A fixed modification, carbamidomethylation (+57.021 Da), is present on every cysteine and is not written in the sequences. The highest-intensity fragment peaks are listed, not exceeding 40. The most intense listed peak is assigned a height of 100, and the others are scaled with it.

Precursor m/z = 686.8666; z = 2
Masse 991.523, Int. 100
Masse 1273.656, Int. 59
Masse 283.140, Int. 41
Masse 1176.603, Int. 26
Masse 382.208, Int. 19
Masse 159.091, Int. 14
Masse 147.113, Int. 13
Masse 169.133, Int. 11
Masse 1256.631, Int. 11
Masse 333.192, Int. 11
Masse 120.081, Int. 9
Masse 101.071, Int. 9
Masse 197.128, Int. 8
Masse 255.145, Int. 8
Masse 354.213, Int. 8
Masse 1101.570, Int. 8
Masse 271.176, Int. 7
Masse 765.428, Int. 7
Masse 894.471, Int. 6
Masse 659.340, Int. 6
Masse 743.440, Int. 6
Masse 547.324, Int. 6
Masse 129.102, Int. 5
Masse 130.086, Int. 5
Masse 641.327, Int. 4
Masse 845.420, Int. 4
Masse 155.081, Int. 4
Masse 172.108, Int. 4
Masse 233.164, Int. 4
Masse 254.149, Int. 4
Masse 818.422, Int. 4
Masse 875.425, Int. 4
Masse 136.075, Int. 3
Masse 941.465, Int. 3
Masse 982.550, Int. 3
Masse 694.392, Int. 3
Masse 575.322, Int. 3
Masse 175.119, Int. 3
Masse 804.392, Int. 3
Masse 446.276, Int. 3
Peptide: VPGQPEAFTLWK (prob. 99%)
Elemental formula: C66H97N15O17
Calculated mass: 1371.7187 Da
Explained intensity: 86%
Peak annotations:
m/z 147.113: y(1)
m/z 333.192: y(2)
m/z 446.276: y(3)
m/z 547.324: y(4)
m/z 694.392: y(5)
m/z 765.428: y(6)
m/z 894.471: y(7)
m/z 991.523: y(8)
m/z 1176.603: y(10)
m/z 1273.656: y(11)
m/z 197.128: b(2)
m/z 254.149: b(3)
m/z 382.208: b(4)
m/z 129.102: y(1)-H2O
m/z 130.086: y(1)-NH3
m/z 1101.570: y(9)-H2O
m/z 1256.631: y(11)-NH3
m/z 169.133: a(2)
m/z 354.213: a(4)
m/z 155.081: int PG
m/z 283.140: int PGQ
m/z 659.340: int PEAFTL
m/z 101.071: immonium Q
m/z 120.081: immonium F
m/z 159.091: immonium W

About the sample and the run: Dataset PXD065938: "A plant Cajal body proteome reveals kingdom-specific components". Origin (species): Nicotiana benthamiana. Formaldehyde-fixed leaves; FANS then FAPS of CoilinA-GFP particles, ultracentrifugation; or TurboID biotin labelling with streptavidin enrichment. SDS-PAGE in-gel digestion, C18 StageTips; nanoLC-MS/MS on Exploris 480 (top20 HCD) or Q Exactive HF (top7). Experimental condition: material: leaf nuclear fractions and isolated Cajal bodies; extract: fluorescence-activated sorted nuclei and particles, crosslink reversed; method: label-free, Orbitrap Exploris 480, top20 HCD; pooled peak list. Cleaved with trypsin. Charge deconvolution was applied to those fragments whose charge was readable.